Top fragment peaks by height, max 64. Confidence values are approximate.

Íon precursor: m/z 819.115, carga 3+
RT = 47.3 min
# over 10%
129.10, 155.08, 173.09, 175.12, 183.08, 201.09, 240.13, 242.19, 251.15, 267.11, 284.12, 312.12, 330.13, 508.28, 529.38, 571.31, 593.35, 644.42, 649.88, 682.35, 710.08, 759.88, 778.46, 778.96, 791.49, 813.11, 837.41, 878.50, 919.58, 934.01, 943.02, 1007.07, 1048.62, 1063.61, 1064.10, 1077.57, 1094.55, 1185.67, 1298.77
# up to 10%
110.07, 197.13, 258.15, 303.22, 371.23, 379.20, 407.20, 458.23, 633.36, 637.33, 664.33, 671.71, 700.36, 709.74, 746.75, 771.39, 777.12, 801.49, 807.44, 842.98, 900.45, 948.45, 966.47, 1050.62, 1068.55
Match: EAELKEAEKELHEKFDLLKR - firm
Modified residues: none | Calculated monoisotopic mass: 2454.3118 Da | Intensity explained: 77% | Protein's organism: Homo sapiens | Stretches of unproven order: E1-A2, K9-E10
Explained peaks:
529.38	y4+
175.12	y1+
919.58	y7+
1048.62	y8+
330.13	b3+
943.02	y15++
791.49	y6+
878.50	y14++
813.11	p-H2O+++
1007.07	y16++
183.08	b2-H2O+
1185.67	y9+
312.12	b3-H2O+
649.88	y10++
1063.61	y17++
934.01	y15-H2O++
201.09	b2+
644.42	y5+
593.35	y9++
242.19	internal LK
240.13	internal KE-H2O
571.31	b5+
173.09	a2+
778.46	y12++
759.88	b13-H2O++
267.11	internal HE
682.35	b6-H2O+
251.15	internal LH
1298.77	y10+
700.36	b6+
371.23	internal ELK
458.23	internal KEAE
258.15	internal KE
110.07	imm(H)
771.39	b7+
900.45	b8+
842.98	y13++
303.22	y2+
1068.55	b18-NH3++

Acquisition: The analysed material came from Homo sapiens. Proteolysis was carried out with trypsin. Ions fragmented via HCD.